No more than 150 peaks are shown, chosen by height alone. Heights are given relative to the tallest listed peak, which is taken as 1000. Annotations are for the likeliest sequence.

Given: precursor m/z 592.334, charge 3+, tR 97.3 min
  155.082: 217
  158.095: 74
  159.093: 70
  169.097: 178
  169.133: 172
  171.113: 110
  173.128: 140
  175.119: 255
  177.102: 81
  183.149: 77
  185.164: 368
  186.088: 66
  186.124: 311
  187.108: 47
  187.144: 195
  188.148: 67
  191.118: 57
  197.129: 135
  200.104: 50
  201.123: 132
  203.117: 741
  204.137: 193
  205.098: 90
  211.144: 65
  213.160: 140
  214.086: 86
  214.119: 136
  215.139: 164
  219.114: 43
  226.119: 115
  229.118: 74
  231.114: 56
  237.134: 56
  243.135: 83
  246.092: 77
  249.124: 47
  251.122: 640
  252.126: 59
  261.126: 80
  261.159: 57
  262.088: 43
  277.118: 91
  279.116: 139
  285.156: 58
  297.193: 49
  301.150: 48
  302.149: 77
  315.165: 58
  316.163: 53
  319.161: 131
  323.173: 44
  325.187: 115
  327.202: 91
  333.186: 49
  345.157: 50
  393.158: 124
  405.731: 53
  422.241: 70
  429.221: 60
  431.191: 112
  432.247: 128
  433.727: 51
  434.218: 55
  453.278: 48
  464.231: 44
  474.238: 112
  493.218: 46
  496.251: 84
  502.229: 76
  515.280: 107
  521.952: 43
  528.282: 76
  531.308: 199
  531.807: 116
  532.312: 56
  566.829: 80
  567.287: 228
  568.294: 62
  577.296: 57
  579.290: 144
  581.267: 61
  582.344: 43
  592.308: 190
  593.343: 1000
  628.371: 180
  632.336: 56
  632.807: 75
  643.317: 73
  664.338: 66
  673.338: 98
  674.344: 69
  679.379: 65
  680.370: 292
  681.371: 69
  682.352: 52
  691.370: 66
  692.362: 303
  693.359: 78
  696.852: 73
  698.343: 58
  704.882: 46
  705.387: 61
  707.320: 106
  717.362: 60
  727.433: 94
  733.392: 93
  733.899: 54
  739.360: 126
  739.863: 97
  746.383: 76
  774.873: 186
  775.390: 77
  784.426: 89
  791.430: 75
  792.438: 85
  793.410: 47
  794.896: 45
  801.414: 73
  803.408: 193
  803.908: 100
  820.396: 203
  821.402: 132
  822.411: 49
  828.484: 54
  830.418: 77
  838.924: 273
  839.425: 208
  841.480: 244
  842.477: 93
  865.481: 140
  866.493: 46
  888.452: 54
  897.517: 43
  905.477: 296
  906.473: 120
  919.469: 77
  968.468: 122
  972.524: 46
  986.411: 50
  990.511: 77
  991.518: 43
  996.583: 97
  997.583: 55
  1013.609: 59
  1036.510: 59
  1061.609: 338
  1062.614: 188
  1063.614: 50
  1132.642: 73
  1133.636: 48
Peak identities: 185.164: a2, 1061.609: y9, 680.370: y6, 175.119: y1, 567.287: y5, 531.308: y9++, 1062.614: y9 isotope, 213.160: b2, 865.481: y7, 531.807: y9++ isotope, 733.392: y13++, 496.251: y4, 566.829: y10++, 158.095: y1-NH3, 1132.642: y10, 681.371: y6 isotope, 568.294: y5 isotope, 705.387: y12++ isotope, 532.312: y9++ 2nd isotope, 733.899: y13++ isotope, 316.163: y3-NH3, 1063.614: y9 2nd isotope, 333.186: y3, 1133.636: y10 isotope, 704.882: y12++
Best match: LVPGFEAPVK(cam)LAYSAR
ID confidence: probable, 90%
Close rivals: none found
Modified residues: carbamidomethylation on K10; Matched intensity: 19%; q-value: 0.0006; Protein: Glutamine synthetase (glnA, Q1LLN5); Observed mass: 1773.980 Da; Order taken from the database: L1-V2, F5-E6, P8-V9, S14-A15

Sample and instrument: Species of origin: Cupriavidus metallidurans CH34. Conditions of this sample: medium: Tris-buffered mineral salt medium with sodium gluconate. The protease used was trypsin. Spectra were acquired by HCD fragmentation; the instrument was Orbitrap Exploris 480.